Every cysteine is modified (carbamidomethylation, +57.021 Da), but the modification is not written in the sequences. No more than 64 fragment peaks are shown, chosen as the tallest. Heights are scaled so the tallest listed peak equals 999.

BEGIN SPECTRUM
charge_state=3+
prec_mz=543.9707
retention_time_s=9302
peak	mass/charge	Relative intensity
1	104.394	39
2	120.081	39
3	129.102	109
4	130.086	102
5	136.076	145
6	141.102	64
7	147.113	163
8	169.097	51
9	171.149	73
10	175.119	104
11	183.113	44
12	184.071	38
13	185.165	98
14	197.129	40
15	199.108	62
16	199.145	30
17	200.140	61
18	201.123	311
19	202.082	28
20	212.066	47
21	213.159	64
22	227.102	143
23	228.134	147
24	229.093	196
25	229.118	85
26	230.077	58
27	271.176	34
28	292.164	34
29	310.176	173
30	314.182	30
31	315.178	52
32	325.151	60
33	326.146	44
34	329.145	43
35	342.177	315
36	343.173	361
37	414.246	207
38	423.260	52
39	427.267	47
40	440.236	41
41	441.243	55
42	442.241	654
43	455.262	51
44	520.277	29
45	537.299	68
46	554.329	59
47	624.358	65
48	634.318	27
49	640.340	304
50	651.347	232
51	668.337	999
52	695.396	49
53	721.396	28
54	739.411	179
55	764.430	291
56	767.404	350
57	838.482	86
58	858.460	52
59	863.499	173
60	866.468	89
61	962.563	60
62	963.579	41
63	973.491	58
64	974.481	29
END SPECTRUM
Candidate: RGEVPEVVLNNLYK [0.99]
Modified residues: none | Formula: C73H120N20O22 | Monoisotopic mass: 1628.8886 Da | Intensity explained: 80% | Bond coverage: 10 of 13 | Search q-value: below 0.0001 | Protein: DNA gyrase subunit A (gyrA, A0ABR4RD27) | Protein positions: 309-322 | Taxon: Bordetella bronchiseptica | Observed mass: 1628.890 Da | Order taken from the database: R1-E3, P5-E6
Annotated peaks:
129.102 → y1-H2O
130.086 → y1-NH3
136.076 → imm Y
147.113 → y1
171.149 → int. VV-CO
185.165 → int. VL-CO
197.129 → int. VP
199.108 → int. PE-CO
199.145 → int. VV
200.140 → int. LN-CO
213.159 → int. VL
227.102 → int. PE
228.134 → int. LN
229.093 → int. NN
292.164 → y2-H2O
310.176 → y2
315.178 → a3
326.146 → b3-NH3
342.177 → int. LNN
343.173 → b3
414.246 → a4
423.260 → y3
441.243 → int. VLNN
442.241 → b4
455.262 → int. LNNL
520.277 → y4-NH3
537.299 → y4
634.318 → y5-NH3
640.340 → a6
651.347 → y5
668.337 → b6
739.411 → a7
764.430 → y6
767.404 → b7
838.482 → a8
863.499 → y7
866.468 → b8
962.563 → y8
Likely interfering peptide: DLVNDVDYAALHQR (3+, m/z 543.61): y1 175.119, b2 229.118, y3 440.236, y5 624.358, y6 695.396, y7 858.460, y8 973.491

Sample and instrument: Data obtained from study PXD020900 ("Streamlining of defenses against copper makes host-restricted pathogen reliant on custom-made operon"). The sample originates from Bordetella bronchiseptica. Sample conditions: material: cells; medium: Stainer-Scholte medium. Proteolytic enzyme: trypsin. Measured on Q Exactive.